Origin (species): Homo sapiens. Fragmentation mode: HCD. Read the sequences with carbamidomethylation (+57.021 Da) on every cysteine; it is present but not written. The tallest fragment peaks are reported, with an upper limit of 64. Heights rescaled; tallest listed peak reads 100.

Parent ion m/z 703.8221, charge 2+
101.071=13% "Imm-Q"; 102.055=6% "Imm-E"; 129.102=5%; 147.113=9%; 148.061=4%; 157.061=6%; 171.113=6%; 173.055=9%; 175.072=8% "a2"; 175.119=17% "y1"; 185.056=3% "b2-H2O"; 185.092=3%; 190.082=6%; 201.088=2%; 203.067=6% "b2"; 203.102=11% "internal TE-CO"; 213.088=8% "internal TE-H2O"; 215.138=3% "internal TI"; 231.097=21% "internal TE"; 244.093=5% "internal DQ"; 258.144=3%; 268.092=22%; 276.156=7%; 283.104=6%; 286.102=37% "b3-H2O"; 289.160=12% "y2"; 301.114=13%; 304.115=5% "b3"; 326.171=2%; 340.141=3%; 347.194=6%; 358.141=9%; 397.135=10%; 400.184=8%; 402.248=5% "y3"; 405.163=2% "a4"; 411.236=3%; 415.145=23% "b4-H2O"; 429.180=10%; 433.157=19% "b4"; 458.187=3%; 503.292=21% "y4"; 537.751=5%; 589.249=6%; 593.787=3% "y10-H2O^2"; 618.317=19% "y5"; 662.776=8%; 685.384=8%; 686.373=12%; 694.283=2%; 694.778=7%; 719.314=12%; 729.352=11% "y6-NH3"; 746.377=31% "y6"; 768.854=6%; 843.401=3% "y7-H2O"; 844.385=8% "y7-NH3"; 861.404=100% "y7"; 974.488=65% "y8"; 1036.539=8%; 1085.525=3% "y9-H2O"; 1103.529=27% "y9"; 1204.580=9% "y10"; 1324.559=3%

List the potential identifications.
DSTEIDQDTINR
Chance of being right: 0.99
Competing matches: none

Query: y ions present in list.
y1, y2, y3, y4, y5, y6, y7, y8, y9 and y10.

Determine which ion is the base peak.
The ion y7 accounts for m/z 861.404: the last 7 residues (DQDTINR), charge 1+.